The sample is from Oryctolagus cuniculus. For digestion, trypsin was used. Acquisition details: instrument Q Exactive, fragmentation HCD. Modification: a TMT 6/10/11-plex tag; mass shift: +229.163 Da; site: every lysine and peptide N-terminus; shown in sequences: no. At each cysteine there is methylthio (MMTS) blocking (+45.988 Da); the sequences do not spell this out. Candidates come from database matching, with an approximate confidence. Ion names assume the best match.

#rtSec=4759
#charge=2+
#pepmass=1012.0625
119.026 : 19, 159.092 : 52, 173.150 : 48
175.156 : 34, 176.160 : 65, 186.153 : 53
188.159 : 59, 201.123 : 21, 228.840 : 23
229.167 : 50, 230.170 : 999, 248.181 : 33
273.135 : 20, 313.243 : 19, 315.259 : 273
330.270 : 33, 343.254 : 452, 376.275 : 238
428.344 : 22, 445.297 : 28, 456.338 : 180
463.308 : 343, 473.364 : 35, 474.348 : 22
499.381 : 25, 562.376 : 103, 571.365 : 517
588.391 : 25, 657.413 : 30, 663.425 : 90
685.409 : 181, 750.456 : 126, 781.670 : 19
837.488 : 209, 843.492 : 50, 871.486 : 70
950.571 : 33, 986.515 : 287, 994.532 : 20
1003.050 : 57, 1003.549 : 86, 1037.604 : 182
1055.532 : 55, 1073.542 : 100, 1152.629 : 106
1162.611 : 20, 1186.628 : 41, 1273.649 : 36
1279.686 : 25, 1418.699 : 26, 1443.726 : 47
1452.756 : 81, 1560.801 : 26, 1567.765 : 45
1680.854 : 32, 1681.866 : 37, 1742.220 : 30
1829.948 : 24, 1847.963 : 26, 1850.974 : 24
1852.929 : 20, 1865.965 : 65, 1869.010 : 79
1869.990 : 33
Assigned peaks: 376.275 [y1] | 463.308 [y2] | 562.376 [y3] | 663.425 [y4] | 750.456 [y5] | 837.488 [y6] | 950.571 [y7] | 1037.604 [y8] | 1152.629 [y9] | 1452.756 [y11] | 1567.765 [y12] | 1680.854 [y13] | 343.254 [b1] | 456.338 [b2] | 571.365 [b3] | 685.409 [b4] | 871.486 [b5] | 986.515 [b6] | 1073.542 [b7] | 1186.628 [b8] | 1560.801 [b12] | 445.297 [y2-H2O] | 1055.532 [b7-H2O] | 1443.726 [b11-H2O] | 315.259 [a1] | 428.344 [a2] | 657.413 [a4] | 843.492 [a5] | 1003.050 [prec-H2O++] | 1003.549 [prec-NH3++] | 201.123 [internal SL] | 159.092 [W immonium] | 230.170 [tag ion] | 1681.866 [y13 M+1]
Sequence: LLDNWDSLSSTVSK
Match confidence: 0.99
Other possibilities: nothing close
Modifications: only the fixed ones
Elemental formula: C84[13C]8H149N19[15N]2O29
Bond coverage: 13 of 13
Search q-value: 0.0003
Neutral mass: 2022.110 Da